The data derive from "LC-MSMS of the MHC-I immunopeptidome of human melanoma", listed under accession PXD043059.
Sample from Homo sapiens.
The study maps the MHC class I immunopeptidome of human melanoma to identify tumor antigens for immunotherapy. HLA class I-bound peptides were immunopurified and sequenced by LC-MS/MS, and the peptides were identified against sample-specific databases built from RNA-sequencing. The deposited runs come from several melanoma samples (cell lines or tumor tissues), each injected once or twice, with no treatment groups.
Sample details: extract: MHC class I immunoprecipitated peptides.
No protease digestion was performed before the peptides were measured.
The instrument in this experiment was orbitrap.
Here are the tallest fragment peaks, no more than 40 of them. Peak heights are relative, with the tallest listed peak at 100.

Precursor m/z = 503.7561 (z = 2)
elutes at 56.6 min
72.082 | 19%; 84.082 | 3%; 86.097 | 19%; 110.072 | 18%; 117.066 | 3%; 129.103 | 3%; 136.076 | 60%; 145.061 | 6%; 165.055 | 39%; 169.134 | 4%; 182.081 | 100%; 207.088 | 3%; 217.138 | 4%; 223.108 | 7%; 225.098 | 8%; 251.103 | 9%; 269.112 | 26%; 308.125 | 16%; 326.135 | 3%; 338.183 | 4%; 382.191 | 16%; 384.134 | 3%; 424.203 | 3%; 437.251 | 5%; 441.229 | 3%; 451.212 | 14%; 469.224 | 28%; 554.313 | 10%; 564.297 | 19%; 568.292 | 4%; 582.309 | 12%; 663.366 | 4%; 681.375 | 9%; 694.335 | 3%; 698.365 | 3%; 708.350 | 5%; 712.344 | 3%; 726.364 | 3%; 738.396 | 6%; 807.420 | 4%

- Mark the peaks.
  - 182.081: y1
- 269.112: y2
- 326.135: y3
- 382.191: b3
- 469.224: b4
- 582.309: b5
- 681.375: b6
- 738.396: b7
- 251.103: y2-H2O
- 308.125: y3-H2O
- 451.212: b4-H2O
- 564.297: b5-H2O
- 663.366: b6-H2O
- 807.420: b8-H2O
- 217.138: a2
- 441.229: a4
- 554.313: a5
- 117.066: internal-GS-CO
- 145.061: internal-GS
- 207.088: internal-HS-H2O
- 225.098: internal-HS
- 338.183: internal-HSI
- 437.251: internal-HSIV
- 72.082: immonium V
- 86.097: immonium L/I
- 110.072: immonium H
- 136.076: immonium Y

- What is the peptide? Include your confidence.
  LMHSIVGSY
Probability correct: 99%